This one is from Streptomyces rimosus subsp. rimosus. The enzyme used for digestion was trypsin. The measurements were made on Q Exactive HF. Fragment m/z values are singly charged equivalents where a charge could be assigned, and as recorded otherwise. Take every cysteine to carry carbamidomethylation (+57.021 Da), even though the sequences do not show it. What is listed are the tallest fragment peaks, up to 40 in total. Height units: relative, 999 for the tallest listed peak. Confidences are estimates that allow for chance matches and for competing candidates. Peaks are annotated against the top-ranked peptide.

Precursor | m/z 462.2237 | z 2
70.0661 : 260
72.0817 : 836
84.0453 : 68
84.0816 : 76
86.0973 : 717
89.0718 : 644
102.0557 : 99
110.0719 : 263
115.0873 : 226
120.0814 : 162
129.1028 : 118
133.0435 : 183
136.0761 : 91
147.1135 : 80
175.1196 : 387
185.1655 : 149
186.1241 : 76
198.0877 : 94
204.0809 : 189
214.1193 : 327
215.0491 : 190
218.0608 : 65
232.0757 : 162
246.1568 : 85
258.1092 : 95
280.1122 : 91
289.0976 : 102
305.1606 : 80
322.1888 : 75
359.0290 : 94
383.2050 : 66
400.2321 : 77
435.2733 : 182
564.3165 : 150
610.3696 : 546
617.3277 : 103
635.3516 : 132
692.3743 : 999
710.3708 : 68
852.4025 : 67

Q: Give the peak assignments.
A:
  84.0453 Imm-E-H2O
  86.0973 Imm-L/I
  102.0557 Imm-E
  120.0814 Imm-F
  133.0435 Imm-C(cam)
  175.1196 y1
  204.0809 a2
  218.0608 internal CG
  232.0757 b2
  258.1092 internal GAE
  289.0976 b3
  305.1606 y2-NH3
  322.1888 y2
  435.2733 y3
  564.3165 y4
  635.3516 y5
  692.3743 y6
  852.4025 y7

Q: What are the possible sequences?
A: ACGAELFR (secure, 99%)

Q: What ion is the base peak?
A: The ion y6 accounts for m/z 692.3743: the last 6 residues (GAELFR), charge 1+.

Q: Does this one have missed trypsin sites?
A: None.

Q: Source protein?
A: peptide-methionine (R)-S-oxide reductase (msrB, A0ABY3Z119), residues 50 to 57.

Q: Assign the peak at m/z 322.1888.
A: m/z 322.1888 = y2; the last 2 residues (FR), charge 1+.